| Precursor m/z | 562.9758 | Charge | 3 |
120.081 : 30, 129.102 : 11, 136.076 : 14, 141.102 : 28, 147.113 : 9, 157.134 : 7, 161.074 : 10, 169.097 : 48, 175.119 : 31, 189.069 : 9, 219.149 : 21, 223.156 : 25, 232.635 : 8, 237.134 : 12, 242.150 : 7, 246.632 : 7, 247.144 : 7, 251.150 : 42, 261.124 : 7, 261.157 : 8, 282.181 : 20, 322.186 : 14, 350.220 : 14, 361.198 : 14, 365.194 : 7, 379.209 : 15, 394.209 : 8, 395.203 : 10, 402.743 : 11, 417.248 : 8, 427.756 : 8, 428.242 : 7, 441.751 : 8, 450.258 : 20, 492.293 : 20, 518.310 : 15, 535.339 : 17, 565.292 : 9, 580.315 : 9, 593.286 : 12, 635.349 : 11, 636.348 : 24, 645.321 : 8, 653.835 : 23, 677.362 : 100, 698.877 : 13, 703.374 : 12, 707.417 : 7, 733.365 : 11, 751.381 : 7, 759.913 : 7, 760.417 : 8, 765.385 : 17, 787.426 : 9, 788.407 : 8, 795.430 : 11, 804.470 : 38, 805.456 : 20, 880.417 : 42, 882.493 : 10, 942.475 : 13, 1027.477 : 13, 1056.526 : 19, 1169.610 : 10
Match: PAIVHINHQPYLER
Posterior probability: 0.99
Formula: C77H119N23O20 | Mass error: +3.2 ppm | Backbone bonds with an ion: 12 of 13 | Protein's organism: Homo sapiens | Precursor neutral mass: 1685.906 Da | Residues whose order the peaks leave open: L12-E13
Annotated peaks: y1+ 175.119 | y3+ 417.248 | y4+ 580.315 | y5+ 677.362 | y7+ 942.475 | y8+ 1056.526 | y9+ 1169.610 | y10++ 653.835 | y11++ 703.374 | y12++ 759.913 | y13++ 795.430 | b2+ 169.097 | b3+ 282.181 | b5+ 518.310 | b8+ 882.493 | b8++ 441.751 | y6-H2O++ 394.209 | y10-NH3++ 645.321 | a2+ 141.102 | internal IVH 350.220 | internal HIN 365.194 | immonium Y 136.076 | y12++ M+1 760.417

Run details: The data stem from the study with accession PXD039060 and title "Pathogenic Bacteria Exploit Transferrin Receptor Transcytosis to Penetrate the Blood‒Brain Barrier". The sample was taken from Homo sapiens. Experimental condition: strain: HBMEC (human brain microvascular endothelial cells). enzyme=trypsin. Instrument: Q Exactive HF; fragmentation: HCD.